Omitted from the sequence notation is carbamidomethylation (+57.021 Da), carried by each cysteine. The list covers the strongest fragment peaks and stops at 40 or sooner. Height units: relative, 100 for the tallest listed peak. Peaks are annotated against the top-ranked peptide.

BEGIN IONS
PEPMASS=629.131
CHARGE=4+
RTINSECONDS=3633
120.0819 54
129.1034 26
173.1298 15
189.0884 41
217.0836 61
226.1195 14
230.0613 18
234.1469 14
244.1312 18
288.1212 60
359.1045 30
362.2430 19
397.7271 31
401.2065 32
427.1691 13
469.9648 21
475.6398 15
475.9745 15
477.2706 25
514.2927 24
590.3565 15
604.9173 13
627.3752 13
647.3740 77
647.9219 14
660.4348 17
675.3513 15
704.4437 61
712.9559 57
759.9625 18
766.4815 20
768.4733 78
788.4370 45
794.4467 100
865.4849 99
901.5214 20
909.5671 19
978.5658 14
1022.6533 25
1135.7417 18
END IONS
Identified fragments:
234.1469  y2+ +SK
362.2430  y3+ +K
477.2706  y4+ +D
590.3565  y5+ +I
647.3740  y6+ +G
794.4467  y7+ +F
397.7271  y7++
865.4849  y8+ +A
978.5658  y9+ +L
766.4815  y21+++
217.0836  b2+ +SE
288.1212  b3+ +A
401.2065  b4+ +L
514.2927  b5+ +L
627.3752  b6+ +L
704.4437  b13++
469.9648  b13+++
768.4733  b14++ +Q
129.1034  y1-H2O+
759.9625  b14-NH3++
189.0884  a2+
244.1312  internal DK
120.0819  imm. F
Proposed peptide: SEALLLKIRGVINQLAFGIDKSK
Match confidence: 0.99
Alternatives: none
Mods: none
Calculated monoisotopic mass: 2512.4741 Da
Residues the ladder does not order: S1-E2, K7-N13, S22-K23

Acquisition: Sample origin: Homo sapiens. Protease for the digest: trypsin. Precursor fragmentation: HCD.